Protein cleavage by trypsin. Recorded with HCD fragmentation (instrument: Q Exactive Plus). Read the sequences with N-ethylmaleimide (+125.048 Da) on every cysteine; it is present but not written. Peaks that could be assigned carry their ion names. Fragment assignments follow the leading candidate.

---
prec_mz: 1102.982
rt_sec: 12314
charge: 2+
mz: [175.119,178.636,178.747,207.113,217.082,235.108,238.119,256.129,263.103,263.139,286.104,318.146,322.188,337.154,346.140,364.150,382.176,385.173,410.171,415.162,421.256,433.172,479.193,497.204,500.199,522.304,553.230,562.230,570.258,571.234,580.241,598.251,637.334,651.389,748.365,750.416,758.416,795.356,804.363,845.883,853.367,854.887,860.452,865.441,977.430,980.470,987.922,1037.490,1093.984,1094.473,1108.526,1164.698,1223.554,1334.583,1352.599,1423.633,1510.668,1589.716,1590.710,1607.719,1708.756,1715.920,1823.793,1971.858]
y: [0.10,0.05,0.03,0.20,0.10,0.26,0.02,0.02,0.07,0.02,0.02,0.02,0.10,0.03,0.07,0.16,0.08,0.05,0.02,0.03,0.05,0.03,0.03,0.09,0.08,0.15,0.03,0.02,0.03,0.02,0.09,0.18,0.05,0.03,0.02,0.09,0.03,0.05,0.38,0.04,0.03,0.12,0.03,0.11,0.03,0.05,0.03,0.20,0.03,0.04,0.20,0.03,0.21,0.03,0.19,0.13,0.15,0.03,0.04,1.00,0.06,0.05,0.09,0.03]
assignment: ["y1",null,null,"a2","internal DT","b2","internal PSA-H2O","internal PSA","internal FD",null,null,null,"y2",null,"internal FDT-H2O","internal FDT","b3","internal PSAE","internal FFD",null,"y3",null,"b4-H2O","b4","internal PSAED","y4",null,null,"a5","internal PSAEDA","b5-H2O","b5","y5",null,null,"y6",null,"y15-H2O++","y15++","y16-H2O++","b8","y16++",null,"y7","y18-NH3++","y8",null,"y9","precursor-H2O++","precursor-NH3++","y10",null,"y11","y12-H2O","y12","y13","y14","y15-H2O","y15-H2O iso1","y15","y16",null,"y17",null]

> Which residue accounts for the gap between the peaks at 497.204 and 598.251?
gap=101.047; residue=threonine (T); residue mass=101.048

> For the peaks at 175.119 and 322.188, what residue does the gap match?
Gap: 147.069 | Match: phenylalanine (F) | Residue mass: 147.068

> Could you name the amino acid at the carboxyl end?
Arginine (R)

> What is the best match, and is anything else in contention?
SFFDTPSAEDAGDDLDTVFR [firm]